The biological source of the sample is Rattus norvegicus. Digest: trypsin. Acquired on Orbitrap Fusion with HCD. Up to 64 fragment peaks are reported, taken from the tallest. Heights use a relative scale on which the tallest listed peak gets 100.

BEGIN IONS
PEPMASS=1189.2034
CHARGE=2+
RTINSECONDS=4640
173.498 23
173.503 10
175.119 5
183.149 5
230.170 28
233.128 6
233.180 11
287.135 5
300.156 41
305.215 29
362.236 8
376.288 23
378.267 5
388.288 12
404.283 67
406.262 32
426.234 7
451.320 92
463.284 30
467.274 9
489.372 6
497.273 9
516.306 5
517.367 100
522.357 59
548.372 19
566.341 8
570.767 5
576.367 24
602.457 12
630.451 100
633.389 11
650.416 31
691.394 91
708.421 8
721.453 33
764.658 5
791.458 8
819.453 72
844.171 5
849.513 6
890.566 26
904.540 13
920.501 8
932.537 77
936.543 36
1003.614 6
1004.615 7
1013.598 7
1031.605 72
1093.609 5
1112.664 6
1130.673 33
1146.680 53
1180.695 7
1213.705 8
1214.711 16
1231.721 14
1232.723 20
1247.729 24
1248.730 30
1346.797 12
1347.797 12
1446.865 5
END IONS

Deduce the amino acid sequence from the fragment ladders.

The precursor at m/z 1189.2034 with charge 2+ has a neutral mass of 2376.392 Da.

y-ion series, C-terminus onward, starting at 19.018 (water plus a proton):
y1 451.320: +432.302 = K(+304.21)
y2 522.357: +71.037 = A
y3 650.416: +128.059 = Q
y4 721.453: +71.037 = A
y5 849.513: +128.060 = Q
y6 936.543: +87.030 = S
y8 1146.680: +210.137 = a gap, perhaps L/I + P
y9 1247.729: +101.049 = T
y10 1346.797: +99.068 = V
Beyond the last y ion, up to the whole peptide (MH+): 1030.60 = residues left unassigned

From a start of one proton (1.007), the b ions read from the N-terminal end:
b1 406.262: +405.255 = T with the terminal +304.21
b2 463.284: +57.022 = G
b3 576.367: +113.083 = L/I
b4 691.394: +115.027 = D
b5 819.453: +128.059 = Q
b6 932.537: +113.084 = L/I
b7 1031.605: +99.068 = V
b8 1130.673: +99.068 = V
b9 1231.721: +101.048 = T

So far the sequence reads [+304.2071]-TGLDQLVVT[210.137]SQAQAK[+304.2071], with masses in place of the unread parts. L = Leu or Ile.

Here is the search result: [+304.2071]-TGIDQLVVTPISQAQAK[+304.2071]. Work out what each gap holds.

PI weighs 210.137, for the gap of 210.137.
Calculated mass 2376.387 Da; observed 2376.392 Da.

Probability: 99%
Assigned peaks: int SQA 287.135; cleaved tag 305.215; a1 378.267; b1 406.262; int PISQ 426.234; y1 451.320; b2 463.284; int PISQA 497.273; y2 522.357; a3 548.372; b3 576.367; y3-NH3 633.389; y3 650.416; b4 691.394; y4 721.453; a5 791.458; b5 819.453; y5 849.513; a6 904.540; b6 932.537; y6 936.543; a7 1003.614; a7 isotope 1004.615; b7-H2O 1013.598; b7 1031.605; b8-H2O 1112.664; b8 1130.673; y8 1146.680; parent-NH3(2+) 1180.695; b9-H2O 1213.705; b9 1231.721; b9 isotope 1232.723; y9 1247.729; y9 isotope 1248.730; y10 1346.797; y10 isotope 1347.797